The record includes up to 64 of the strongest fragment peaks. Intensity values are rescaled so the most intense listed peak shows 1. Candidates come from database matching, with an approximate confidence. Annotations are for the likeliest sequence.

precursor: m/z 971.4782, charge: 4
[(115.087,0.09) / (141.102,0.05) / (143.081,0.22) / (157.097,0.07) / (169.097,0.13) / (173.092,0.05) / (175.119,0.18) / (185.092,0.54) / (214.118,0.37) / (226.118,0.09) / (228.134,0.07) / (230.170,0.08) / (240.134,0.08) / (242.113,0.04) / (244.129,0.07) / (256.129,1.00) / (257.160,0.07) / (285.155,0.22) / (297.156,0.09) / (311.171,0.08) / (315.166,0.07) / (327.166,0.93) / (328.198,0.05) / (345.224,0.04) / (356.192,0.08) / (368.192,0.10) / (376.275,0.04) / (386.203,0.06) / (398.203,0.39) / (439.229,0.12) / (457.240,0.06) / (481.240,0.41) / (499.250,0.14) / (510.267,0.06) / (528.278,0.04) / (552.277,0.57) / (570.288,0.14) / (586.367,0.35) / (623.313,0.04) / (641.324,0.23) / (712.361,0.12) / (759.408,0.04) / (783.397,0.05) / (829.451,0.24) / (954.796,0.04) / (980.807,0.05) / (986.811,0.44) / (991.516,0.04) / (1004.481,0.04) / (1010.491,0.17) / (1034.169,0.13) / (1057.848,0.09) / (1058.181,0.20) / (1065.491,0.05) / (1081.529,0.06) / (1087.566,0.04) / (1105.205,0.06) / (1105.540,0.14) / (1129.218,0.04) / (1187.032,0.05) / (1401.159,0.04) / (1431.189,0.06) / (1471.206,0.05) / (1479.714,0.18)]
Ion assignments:
- 115.09: AA-CO internal
- 141.10: AP-CO internal
- 143.08: AA internal
- 157.10: a2
- 169.10: AP internal
- 173.09: AT internal
- 175.12: y1
- 185.09: b2
- 214.12: AAA internal
- 226.12: AAT-H2O internal
- 228.13: a3
- 230.17: intact tag
- 240.13: AAP internal
- 242.11: PSG internal
- 244.13: AAT internal
- 256.13: b3
- 285.16: AAAA internal
- 311.17: AAAP internal
- 315.17: AAAT internal
- 327.17: b4
- 328.20: y3-NH3
- 345.22: y3
- 398.20: b5
- 481.24: b6-H2O
- 499.25: b6
- 528.28: EERL internal
- 552.28: b7-H2O
- 570.29: b7
- 586.37: y5
- 623.31: b8-H2O
- 641.32: b8
- 712.36: b9
- 759.41: y11²⁺
- 783.40: b10
- 829.45: y7
- 986.81: y26³⁺
- 1010.49: y27³⁺
- 1034.17: y28³⁺
- 1057.85: y29³⁺
- 1058.18: y29³⁺ 13C
- 1081.53: y30³⁺
- 1087.57: y16²⁺
- 1105.21: y31³⁺
- 1105.54: y31³⁺ 13C
- 1431.19: y25²⁺
- 1471.21: y26-NH3²⁺
- 1479.71: y26²⁺
Candidate sequences:
1. (ac)-AAAAATAAAAAAPSGGGGGGEEERLEEK(tmt)SEDQDLQGLR	0.90
Elemental formula: C156[13C]4H261N48[15N]O63 | Calculated mass: 3881.8830 Da | Mass error: +0.2 ppm | Cleavages seen: 18 of 37 | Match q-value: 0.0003 | Measured neutral mass: 3881.884 Da

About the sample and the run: Source organism: Mus musculus. Sample conditions: material: CD4+ T cell blasts; extract: streptavidin affinity purification; mixed: p110δ-AviTag vs control pull-down, unstimulated vs TCR-stimulated. Digestion: trypsin. MS/MS on Q Exactive Plus, fragmentation by HCD.